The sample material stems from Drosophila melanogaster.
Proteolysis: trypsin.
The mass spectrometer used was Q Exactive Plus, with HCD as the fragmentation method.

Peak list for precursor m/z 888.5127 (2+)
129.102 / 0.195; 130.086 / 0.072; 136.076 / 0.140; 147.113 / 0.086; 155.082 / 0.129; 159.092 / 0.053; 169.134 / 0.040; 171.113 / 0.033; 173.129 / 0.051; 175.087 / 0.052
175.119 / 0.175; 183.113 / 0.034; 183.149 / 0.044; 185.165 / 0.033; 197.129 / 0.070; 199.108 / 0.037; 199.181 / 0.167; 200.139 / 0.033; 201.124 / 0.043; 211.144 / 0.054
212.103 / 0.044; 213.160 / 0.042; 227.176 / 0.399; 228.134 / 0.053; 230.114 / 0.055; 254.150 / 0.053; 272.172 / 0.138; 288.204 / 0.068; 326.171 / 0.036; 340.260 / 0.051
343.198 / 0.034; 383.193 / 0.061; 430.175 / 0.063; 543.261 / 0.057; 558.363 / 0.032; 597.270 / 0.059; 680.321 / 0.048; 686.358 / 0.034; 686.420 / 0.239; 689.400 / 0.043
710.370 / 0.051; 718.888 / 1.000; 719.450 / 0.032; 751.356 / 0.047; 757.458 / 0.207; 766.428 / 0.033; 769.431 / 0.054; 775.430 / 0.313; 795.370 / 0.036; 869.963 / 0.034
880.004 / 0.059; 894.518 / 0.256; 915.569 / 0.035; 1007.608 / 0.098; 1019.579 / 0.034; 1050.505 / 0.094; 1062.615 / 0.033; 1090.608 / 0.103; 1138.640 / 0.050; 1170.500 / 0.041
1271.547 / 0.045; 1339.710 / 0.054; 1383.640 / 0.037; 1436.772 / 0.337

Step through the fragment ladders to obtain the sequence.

Precursor m/z = 888.5127, charge = 2+, neutral mass = 1775.011 Da.

Stepping through the y ions from the C-terminus, beginning from water plus a proton (19.018):
y1 175.119: +156.101 = R
y2 288.204: +113.085 = L/I
y(n) 686.420: +398.216 = residues left unassigned
y(n) 757.458: +71.038 = A
y(n) 894.518: +137.060 = H
y(n) 1007.608: +113.090 = L/I
y(n) 1138.640: +131.032 = M
y(n) 1339.710: +201.070 = a gap, perhaps N + S
y(n) 1436.772: +97.062 = P
Subtract the last y ion from the whole peptide (MH+): 339.25 = residues left unassigned

Take a proton (1.007) as the start and read the b series from the N-terminus:
b2 227.176: +226.169 = tentatively L/I + L/I
b3 340.260: +113.084 = L/I
b(n) 769.431: +429.171 = residues left unassigned
b(n) 1019.579: +250.148 = a gap, perhaps H + L/I
b(n) 1090.608: +71.029 = A

Putting the steps together: (226.169 Da)LP(201.070 Da)MLHA(398.216 Da)LR. This is not a full sequence. Read L as L or I.

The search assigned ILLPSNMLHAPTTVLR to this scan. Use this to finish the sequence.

- IL: calculated 226.168, observed 226.169
- SN: calculated 201.075, observed 201.070
- PTTV: calculated 398.217, observed 398.216
The whole peptide comes to 1775.013 Da, against 1775.011 measured.

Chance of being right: 0.99
Interpreted peaks: 171.113: int. PT-CO; 173.129: int. TV-CO; 175.119: y1; 183.113: int. TV-H2O; 183.149: int. LP-CO; 185.165: int. VL-CO; 199.108: int. PT; 199.181: a2; 201.124: int. TV; 211.144: int. LP; 213.160: int. VL; 227.176: b2; 288.204: y2; 340.260: b3; 430.175: int. PSNM; 543.261: int. PSNML; 680.321: int. PSNMLH; 686.420: y6; 710.370: y13-NH3 2+; 718.888: y13 2+; 757.458: y7; 766.428: y14-H2O 2+; 769.431: b7; 775.430: y14 2+; 880.004: precursor-NH3 2+; 894.518: y8; 1007.608: y9; 1019.579: b9; 1062.615: a10; 1090.608: b10; 1138.640: y10; 1339.710: y12; 1436.772: y13